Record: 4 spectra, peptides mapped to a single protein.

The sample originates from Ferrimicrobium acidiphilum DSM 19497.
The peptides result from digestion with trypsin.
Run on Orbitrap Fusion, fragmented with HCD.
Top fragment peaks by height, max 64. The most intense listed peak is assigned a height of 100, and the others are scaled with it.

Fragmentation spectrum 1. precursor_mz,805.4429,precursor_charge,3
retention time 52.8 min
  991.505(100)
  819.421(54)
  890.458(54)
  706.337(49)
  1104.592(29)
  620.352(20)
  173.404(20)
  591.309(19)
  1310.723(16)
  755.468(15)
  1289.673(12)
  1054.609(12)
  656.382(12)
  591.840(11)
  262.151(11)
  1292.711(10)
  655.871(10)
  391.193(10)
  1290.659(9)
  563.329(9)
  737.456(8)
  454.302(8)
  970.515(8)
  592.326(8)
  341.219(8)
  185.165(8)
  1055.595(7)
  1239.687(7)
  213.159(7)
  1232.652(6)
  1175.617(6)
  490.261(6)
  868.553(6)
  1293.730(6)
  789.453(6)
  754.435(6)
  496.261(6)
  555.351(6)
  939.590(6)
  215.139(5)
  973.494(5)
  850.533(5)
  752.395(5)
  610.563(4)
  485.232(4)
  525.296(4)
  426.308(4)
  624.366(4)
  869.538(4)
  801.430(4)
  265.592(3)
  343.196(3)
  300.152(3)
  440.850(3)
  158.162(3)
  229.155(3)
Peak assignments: a2 185.165, b2 213.159, internal-IT 215.139, y2 262.151, b4 341.219, internal-GAIT 343.196, y3 391.193, a5 426.308, b5 454.302, y4 490.261, y9++ 496.261, b6 555.351, y5 591.309, y6 706.337, b8-H2O 737.456, b8 755.468, y7 819.421, b9-H2O 850.533, b9 868.553, y8 890.458, b10 939.590, y9-H2O 973.494, y9 991.505, b11 1054.609, y10 1104.592, y11 1175.617, y12 1232.652, b14 1239.687, y13 1289.673, b15-H2O 1292.711, b15 1310.723
Best candidate: LVGAITTVLADAGGAITALDTVESR
Est. probability: 99%

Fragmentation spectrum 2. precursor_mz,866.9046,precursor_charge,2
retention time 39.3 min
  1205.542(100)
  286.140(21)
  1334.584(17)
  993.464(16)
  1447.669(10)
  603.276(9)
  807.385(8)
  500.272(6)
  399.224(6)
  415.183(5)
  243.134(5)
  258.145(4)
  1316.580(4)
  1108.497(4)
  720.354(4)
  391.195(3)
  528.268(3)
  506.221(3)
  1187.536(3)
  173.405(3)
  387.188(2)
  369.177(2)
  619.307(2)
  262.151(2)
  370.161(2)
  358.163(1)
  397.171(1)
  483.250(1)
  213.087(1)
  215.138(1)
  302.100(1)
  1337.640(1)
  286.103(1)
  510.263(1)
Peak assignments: internal-PD 213.087, internal-TL 215.138, internal-LE 243.134, a3 258.145, y2 262.151, b3 286.140, internal-LDE 358.163, y3 391.195, b4 399.224, a5 500.272, y4 506.221, b5 528.268, y10++ 603.276, y5 619.307, y6 720.354, y7 807.385, y8 993.464, y9 1108.497, y10-H2O 1187.536, y10 1205.542, y11-H2O 1316.580, y11 1334.584, y12 1447.669
Best candidate: DGILEPDWSTLDESR
Est. probability: 99%

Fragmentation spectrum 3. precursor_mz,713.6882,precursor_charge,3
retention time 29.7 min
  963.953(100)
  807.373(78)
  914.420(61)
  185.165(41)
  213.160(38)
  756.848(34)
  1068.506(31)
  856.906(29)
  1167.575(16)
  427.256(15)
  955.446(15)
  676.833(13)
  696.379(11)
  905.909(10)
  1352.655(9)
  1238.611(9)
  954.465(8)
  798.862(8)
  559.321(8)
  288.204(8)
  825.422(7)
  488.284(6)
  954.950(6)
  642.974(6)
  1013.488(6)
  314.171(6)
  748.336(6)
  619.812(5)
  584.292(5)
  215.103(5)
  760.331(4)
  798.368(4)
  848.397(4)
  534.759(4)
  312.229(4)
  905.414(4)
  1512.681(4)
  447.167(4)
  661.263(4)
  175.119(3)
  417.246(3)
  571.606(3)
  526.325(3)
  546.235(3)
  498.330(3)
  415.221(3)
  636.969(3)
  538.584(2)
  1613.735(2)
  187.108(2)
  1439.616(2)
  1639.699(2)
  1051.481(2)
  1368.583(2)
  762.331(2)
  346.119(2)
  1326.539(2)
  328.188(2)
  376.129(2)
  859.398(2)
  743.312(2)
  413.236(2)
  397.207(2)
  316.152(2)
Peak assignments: y1 175.119, a2 185.165, internal-VD-CO 187.108, b2 213.160, internal-VD 215.103, y2 288.204, b3 312.229, internal-VVD 314.171, internal-DVT 316.152, internal-C(+57.02)NA 346.119, internal-TC(+57.02)N 376.129, internal-VDVT 415.221, y3 417.246, b4 427.256, internal-TC(+57.02)NA 447.167, y4 488.284, a5 498.330, b5 526.325, y9++ 534.759, y5 559.321, y10++ 584.292, y11++ 619.812, y17+++ 642.974, y12++ 676.833, y6 696.379, y13-NH3++ 748.336, y13++ 756.848, y14-H2O++ 798.368, y14-NH3++ 798.862, y14++ 807.373, y7 825.422, y15-NH3++ 848.397, y15++ 856.906, y16-H2O++ 905.414, y16-NH3++ 905.909, y16++ 914.420, y8 954.465, y17-H2O++ 954.950, y17++ 963.953, y18++ 1013.488, y9-NH3 1051.481, y9 1068.506, y10 1167.575, y11 1238.611, y12 1352.655, y13 1512.681, y14 1613.735
Best candidate: LVVDVTC(+57.02)NAVNEEHAAELR
Est. probability: 99%

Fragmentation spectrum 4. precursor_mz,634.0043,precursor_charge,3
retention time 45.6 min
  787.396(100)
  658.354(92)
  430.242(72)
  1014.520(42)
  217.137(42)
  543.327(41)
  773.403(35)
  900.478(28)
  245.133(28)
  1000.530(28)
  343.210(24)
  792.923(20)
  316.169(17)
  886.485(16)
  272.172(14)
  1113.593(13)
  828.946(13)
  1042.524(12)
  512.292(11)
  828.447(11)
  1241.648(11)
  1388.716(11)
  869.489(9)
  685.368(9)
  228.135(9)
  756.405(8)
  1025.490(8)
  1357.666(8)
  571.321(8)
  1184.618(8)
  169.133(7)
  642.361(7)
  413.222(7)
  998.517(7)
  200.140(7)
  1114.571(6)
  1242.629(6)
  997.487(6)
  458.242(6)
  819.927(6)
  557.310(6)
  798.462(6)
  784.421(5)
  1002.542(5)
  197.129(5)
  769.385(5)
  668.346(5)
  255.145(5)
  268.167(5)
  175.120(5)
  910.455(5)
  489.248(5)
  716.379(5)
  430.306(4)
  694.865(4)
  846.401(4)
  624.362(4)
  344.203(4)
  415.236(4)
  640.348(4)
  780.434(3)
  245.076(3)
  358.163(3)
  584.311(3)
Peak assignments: internal-PV-CO 169.133, y1 175.120, internal-PV 197.129, internal-IN-CO 200.140, a2 217.137, internal-IN 228.135, internal-ED 245.076, b2 245.133, y2-NH3 255.145, internal-APV 268.167, y2 272.172, b3 316.169, y3 343.210, internal-LED 358.163, b4 413.222, internal-APVF 415.236, y4 430.242, internal-PVFGG 458.242, b5 512.292, y5 543.327, internal-PVFGGI 571.321, y11-NH3++ 584.311, y6-H2O 640.348, y6 658.354, y13++ 694.865, b7 716.379, y7-H2O 769.385, b8 773.403, y7 787.396, y15++ 792.923, y16-NH3++ 819.927, y16++ 828.447, y16++ iso1 828.946, b9 886.485, y8 900.478, y9-NH3 997.487, b10 1000.530, y9 1014.520, y11 1184.618, y12 1241.648, y13 1388.716
Best candidate: MIAPVFGGINLEDISAPR
Est. probability: 99%

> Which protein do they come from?
NAD-dependent malic enzyme (FEAC_08740, A0A0D8FVY8).

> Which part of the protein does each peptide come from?
LVGAITTVLADAGGAITALDTVESR (21-45), LVVDVTCNAVNEEHAAELR (49-67), MIAPVFGGINLEDISAPR (198-215), DGILEPDWSTLDESR (293-307).

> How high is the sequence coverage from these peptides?
Residues covered: 77; residues in the protein: 460; coverage: 17%.